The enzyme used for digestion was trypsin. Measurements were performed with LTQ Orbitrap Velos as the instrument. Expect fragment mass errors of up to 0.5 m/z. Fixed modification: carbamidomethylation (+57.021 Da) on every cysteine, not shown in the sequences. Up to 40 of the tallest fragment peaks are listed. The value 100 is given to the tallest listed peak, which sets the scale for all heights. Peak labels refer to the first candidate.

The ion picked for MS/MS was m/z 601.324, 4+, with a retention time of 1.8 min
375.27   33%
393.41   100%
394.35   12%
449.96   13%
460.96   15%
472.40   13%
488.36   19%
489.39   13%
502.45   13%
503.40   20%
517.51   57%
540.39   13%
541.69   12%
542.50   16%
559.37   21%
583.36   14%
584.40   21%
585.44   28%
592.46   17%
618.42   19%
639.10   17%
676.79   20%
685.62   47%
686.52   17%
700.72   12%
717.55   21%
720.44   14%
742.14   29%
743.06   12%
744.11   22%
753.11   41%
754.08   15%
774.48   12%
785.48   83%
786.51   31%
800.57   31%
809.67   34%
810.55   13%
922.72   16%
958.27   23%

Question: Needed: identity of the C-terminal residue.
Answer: Arginine (R)

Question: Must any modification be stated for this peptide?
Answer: No, there is none to report.

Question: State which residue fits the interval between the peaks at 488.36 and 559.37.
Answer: Gap: 71.01 | Match: alanine (A) | Residue mass: 71.04

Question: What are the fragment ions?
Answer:
393.41 y7(2+)
785.48 y7
517.51 b9(2+)
685.62 y13(2+)
753.11 b14(2+)
809.67 b15(2+)
375.27 y3
786.51 y7 M+1
800.57 b15-H2O(2+)
742.14 y14(2+)
958.27 b18(2+)
744.11 b14-H2O(2+)
717.55 b13(2+)
559.37 y5
488.36 y4
592.46 y11(2+)
922.72 b17(2+)
460.96 b8(2+)
720.44 b6
449.96 y8(2+)

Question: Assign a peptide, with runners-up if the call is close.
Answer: FKESVESILGETLALPEALAER
Match confidence: confident
Next best: none close

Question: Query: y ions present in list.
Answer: y3, y4, y5, y7, y8, y11, y13 and y14.

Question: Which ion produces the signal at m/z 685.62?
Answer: The peak at m/z 685.62 belongs to y13(2+), i.e. the last 13 residues (GETLALPEALAER), charge 2+.

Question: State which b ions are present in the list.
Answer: b6, b8, b9, b13, b14, b15, b17 and b18.